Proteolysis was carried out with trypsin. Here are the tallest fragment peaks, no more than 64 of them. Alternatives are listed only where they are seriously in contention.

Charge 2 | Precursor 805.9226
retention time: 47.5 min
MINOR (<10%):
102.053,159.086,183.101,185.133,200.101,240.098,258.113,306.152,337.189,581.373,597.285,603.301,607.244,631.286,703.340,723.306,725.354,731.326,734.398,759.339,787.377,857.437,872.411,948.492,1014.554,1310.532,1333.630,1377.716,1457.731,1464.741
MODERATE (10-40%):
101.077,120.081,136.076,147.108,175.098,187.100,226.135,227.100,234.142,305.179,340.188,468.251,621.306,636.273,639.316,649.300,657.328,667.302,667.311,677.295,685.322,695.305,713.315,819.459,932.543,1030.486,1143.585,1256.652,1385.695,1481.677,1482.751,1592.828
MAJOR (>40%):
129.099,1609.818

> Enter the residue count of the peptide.
Number of residues: 14.

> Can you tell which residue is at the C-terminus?
Lysine, symbol K.

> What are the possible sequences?
KPELLGTFQEYASK
Assignment confidence: very strong

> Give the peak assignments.
immonium F (120.081); immonium Y (136.076); y2 (234.142); y3 (305.179); b3-H2O (337.189); internal-PEL (340.188); y4 (468.251); b5 (581.373); y5 (597.285); y6 (725.354); y7 (872.411); b9 (1014.554); y9 (1030.486); b10 (1143.585); y11 (1256.652); b12 (1377.716); y12 (1385.695); b13 (1464.741); y13 (1482.751)

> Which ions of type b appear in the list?
b5, b9, b10, b12 and b13.

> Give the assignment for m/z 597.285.
What appears at m/z 597.285 is y5, namely the last 5 residues (EYASK), charge 1+.

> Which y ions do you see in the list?
y2, y3, y4, y5, y6, y7, y9, y11, y12 and y13.